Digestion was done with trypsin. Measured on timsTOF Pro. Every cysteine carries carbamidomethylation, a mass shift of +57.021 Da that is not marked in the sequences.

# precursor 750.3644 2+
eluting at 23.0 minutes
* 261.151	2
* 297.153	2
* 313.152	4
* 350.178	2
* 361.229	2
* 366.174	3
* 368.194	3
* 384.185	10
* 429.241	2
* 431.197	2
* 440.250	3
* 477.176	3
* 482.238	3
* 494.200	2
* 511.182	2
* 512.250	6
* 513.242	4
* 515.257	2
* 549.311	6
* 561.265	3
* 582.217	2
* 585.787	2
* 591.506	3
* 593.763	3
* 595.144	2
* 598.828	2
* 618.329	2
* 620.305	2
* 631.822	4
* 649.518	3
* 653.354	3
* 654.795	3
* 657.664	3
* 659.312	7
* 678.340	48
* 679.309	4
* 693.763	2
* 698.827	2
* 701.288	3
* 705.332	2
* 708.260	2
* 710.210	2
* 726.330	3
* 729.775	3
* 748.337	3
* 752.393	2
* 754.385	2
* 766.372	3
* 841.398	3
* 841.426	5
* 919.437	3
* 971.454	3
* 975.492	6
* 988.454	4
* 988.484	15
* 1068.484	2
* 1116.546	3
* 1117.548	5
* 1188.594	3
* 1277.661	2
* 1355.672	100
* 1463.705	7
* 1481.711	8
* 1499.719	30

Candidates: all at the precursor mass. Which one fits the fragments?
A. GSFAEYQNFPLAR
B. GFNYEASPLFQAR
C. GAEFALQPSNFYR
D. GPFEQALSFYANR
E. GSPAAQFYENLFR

Answer: E
Counting the matched b and y ions gives 2 for A, 0 for B, 0 for C, 1 for D and 10 for E.

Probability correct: 99%
Ion assignments:
mz,ion
1355.672,y11
678.340,y11^2
1499.719,p
988.484,y7
384.185,b5
659.312,b7
512.250,b6
549.311,y4
841.426,y6
313.152,b4
368.194,int PAAQ
971.454,y7-NH3
1116.546,y8
366.174,b5-H2O
515.257,int PAAQF
585.787,y9-NH3^2